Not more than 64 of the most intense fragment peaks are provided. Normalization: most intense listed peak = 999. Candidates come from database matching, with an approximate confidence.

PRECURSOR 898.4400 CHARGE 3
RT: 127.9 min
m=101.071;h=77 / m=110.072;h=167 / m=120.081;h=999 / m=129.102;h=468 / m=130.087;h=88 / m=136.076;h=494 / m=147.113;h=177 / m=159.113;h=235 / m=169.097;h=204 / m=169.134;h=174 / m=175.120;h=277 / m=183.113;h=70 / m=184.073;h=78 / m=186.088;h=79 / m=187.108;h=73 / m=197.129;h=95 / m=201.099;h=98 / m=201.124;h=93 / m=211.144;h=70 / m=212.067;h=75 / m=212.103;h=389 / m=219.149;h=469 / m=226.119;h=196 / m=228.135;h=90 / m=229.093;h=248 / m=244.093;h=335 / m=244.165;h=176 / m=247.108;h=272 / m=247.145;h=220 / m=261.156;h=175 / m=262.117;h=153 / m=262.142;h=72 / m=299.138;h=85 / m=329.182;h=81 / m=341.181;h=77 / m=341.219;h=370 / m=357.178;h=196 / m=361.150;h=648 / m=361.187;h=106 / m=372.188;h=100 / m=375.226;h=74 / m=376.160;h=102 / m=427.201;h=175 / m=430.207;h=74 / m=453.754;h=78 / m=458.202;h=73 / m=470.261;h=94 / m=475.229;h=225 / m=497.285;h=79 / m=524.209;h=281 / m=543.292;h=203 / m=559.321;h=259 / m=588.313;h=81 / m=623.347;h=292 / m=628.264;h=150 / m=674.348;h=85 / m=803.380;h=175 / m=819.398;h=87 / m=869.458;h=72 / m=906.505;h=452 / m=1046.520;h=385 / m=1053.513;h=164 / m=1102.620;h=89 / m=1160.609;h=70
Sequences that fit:
- VFNNIGADLLTGSESEN(+0.98)KEDGLQNK 70%
- VFNNIGADLLTGSESENKEDGLQNK as its M+1 isotope 20%
Source protein: SCY1-like protein 2 (SCYL2, Q6P3W7); Protein positions: 648-672; Protein's organism: Homo sapiens; Measured neutral mass: 2692.298 Da
Assigned peaks (first sequence): 147.113: y1, 261.156: y2, 559.321: y5, 674.348: y6, 803.380: y7, 1046.520: y9, 1053.513: y20++, 247.145: b2, 361.187: b3, 475.229: b4, 588.313: b5, 129.102: y1-H2O, 130.087: y1-NH3, 372.188: y3-NH3, 458.202: b4-NH3, 219.149: a2, 244.093: internal GAD, 357.178: internal IGAD, 376.160: internal FNN, 101.071: immonium Q, 120.081: immonium F

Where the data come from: In terms of species, the sample is from Homo sapiens. The protein sample was treated with trypsin for digestion. Fragmentation | HCD.